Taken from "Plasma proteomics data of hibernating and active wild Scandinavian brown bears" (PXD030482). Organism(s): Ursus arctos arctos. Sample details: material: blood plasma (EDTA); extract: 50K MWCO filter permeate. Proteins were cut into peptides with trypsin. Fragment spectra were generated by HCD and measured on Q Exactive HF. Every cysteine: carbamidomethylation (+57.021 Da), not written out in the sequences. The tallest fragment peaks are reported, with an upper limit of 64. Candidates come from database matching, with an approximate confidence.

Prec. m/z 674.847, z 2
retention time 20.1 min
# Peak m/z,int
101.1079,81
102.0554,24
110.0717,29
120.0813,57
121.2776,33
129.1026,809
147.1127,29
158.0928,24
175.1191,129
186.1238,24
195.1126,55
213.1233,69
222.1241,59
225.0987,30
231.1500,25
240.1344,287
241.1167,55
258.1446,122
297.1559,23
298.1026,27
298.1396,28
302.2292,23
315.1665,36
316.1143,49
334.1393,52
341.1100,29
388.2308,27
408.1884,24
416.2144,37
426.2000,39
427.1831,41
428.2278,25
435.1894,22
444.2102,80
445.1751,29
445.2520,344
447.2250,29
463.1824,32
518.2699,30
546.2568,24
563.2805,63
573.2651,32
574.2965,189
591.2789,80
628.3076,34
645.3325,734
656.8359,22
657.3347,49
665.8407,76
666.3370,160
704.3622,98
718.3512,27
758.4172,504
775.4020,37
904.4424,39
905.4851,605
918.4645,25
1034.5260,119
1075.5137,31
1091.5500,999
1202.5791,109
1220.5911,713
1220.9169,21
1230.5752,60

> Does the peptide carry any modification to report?
Nope.

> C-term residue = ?
R (arginine).

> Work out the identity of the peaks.
175.1191 (y1), 388.2308 (y4), 445.2520 (y5), 574.2965 (y6), 645.3325 (y7), 758.4172 (y8), 905.4851 (y9), 1034.5260 (y10), 1091.5500 (y11), 1220.5911 (y12), 258.1446 (b2), 315.1665 (b3), 444.2102 (b4), 591.2789 (b5), 704.3622 (b6), 775.4020 (b7), 904.4424 (b8), 1075.5137 (b11), 158.0928 (y1-17), 428.2278 (y5-17), 628.3076 (y7-17), 1202.5791 (y12-18), 240.1344 (b2-18), 241.1167 (b2-17), 297.1559 (b3-18), 298.1396 (b3-17), 426.2000 (b4-18), 427.1831 (b4-17), 573.2651 (b5-18), 101.1079 (a1), 416.2144 (a4), 563.2805 (a5), 665.8407 (precursor-18^2), 666.3370 (precursor-17^2), 298.1026 (EGE-18 internal), 316.1143 (EGE internal), 334.1393 (GEF internal), 447.2250 (GEFI internal), 463.1824 (EGEF internal), 102.0554 (imm(E)), 120.0813 (imm(F))

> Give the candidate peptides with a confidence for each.
KEGEFIAEGGGVR
Chance of being right: 99%